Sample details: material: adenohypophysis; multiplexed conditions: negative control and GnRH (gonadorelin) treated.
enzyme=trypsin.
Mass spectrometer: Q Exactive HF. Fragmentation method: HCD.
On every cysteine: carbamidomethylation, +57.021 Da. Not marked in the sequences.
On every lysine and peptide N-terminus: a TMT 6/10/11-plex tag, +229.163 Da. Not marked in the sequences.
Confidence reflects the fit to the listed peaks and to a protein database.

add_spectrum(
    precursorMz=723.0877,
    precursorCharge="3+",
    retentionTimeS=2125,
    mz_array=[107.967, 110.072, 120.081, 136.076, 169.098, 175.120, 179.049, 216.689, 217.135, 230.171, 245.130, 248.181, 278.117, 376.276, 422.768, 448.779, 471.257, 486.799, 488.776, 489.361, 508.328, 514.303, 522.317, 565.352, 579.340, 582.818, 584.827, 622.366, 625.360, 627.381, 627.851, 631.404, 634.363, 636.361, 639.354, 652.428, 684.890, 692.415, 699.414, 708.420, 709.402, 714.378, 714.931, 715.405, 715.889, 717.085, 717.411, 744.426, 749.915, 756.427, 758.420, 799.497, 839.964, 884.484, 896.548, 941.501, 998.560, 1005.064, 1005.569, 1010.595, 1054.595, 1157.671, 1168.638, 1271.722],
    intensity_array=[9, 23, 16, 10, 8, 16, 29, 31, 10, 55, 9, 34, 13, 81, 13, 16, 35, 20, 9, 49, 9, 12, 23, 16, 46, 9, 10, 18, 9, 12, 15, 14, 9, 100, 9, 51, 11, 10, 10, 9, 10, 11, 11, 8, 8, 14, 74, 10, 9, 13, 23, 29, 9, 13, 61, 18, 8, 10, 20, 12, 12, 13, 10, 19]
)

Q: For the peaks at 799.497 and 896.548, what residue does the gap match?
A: The match is proline (P): gap 97.051, residue mass 97.053.

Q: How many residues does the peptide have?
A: 12 residues.

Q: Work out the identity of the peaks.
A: 376.276 = y1 +K | 489.361 = y2 +I | 652.428 = y3 +Y | 799.497 = y4 +F | 896.548 = y5 +P | 448.779 = y5++ | 1010.595 = y6 +N | 422.768 = b3++ +KQE | 486.799 = b4++ +Q | 522.317 = b5++ +A | 1157.671 = b6 +N | 579.340 = b6++ | 1271.722 = b7 +N | 636.361 = b7++ | 684.890 = b8++ +P | 758.420 = b9++ +F | 839.964 = b10++ +Y | 627.851 = b7-NH3++ | 749.915 = b9-NH3++ | 717.085 = precursor-H2O+++ | 717.411 = precursor-NH3+++ | 217.135 = internal PF-CO | 245.130 = internal PF | 120.081 = immonium F | 136.076 = immonium Y | 230.171 = cleaved tag

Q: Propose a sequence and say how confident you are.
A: KQEQANNPFYIK, probability 0.99